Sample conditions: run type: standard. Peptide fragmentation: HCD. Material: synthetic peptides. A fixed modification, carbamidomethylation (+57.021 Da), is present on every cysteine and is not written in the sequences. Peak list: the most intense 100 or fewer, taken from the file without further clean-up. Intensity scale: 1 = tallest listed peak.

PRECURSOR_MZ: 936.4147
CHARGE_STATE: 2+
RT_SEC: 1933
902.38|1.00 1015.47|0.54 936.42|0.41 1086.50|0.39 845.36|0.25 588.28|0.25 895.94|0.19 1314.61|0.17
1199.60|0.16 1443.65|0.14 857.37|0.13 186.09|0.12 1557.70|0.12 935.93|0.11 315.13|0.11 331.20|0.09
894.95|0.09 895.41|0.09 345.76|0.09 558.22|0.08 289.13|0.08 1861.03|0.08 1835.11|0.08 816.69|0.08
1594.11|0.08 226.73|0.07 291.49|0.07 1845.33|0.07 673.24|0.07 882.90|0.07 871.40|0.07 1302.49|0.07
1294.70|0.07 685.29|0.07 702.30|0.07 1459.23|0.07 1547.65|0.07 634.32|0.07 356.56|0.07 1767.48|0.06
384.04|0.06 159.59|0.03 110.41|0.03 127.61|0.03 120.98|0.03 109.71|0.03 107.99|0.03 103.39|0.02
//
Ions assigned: 902.38 = y8 | 1015.47 = y9 | 936.42 = precursor²⁺ | 1086.50 = y10 | 845.36 = y7 | 588.28 = y5 | 1314.61 = y12 | 1199.60 = y11 | 1443.65 = y13 | 857.37 = b8 | 186.09 = b2 | 1557.70 = y14 | 315.13 = b3 | 331.20 = y3 | 558.22 = b5 | 673.24 = b6
Peptide call: NAENEDLALGPCPCPSK - almost certain
Mods: only the fixed ones | Formula: C76H122N22O29S2 | Theoretical neutral mass: 1870.8189 Da | Error: -2.2 ppm | Explained intensity: 65% | Backbone bonds with an ion: 11 of 16